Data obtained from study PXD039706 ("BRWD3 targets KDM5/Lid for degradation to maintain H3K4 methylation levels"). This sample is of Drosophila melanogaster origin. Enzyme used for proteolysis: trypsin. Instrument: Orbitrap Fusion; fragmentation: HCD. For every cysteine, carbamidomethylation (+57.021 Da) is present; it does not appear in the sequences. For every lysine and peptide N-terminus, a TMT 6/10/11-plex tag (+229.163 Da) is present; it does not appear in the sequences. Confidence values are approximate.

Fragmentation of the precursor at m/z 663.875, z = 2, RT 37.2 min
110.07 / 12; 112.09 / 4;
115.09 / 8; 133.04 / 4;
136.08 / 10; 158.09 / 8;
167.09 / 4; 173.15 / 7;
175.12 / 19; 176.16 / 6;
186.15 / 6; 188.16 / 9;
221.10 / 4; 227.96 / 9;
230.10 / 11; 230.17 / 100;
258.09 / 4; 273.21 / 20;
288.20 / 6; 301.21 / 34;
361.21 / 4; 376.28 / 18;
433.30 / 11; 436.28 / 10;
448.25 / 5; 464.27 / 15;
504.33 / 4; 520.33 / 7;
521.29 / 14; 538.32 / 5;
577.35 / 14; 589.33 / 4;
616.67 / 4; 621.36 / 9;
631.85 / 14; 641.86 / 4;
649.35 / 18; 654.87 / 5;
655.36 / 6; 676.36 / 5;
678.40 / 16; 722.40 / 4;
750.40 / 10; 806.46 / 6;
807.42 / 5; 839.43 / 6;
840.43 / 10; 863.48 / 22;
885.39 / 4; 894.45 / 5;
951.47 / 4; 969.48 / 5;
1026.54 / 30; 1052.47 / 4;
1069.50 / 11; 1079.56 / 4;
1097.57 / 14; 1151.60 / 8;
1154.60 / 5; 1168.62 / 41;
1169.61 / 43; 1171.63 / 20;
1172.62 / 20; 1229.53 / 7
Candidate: AYGQTGSGK, high
PTMs: only the fixed ones
Molecular formula: C52[13C]8H97N13[15N]2O18
Calculated mass: 1325.7345 Da
Matched intensity: 51%
Bond coverage: 8 of 8
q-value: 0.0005
Observed mass: 1325.735 Da
Specificity: one end was not made by the enzyme
Peak assignments: 136.08 Y immonium; 230.17 whole tag; 273.21 a1; 301.21 b1; 376.28 y1; 433.30 y2; 436.28 a2; 464.27 b2; 520.33 y3; 521.29 b3; 577.35 y4; 621.36 a4; 649.35 b4; 654.87 parent-18^2; 655.36 parent-17^2; 678.40 y5; 722.40 a5; 750.40 b5; 806.46 y6; 807.42 b6; 863.48 y7; 894.45 b7; 951.47 b8; 1026.54 y8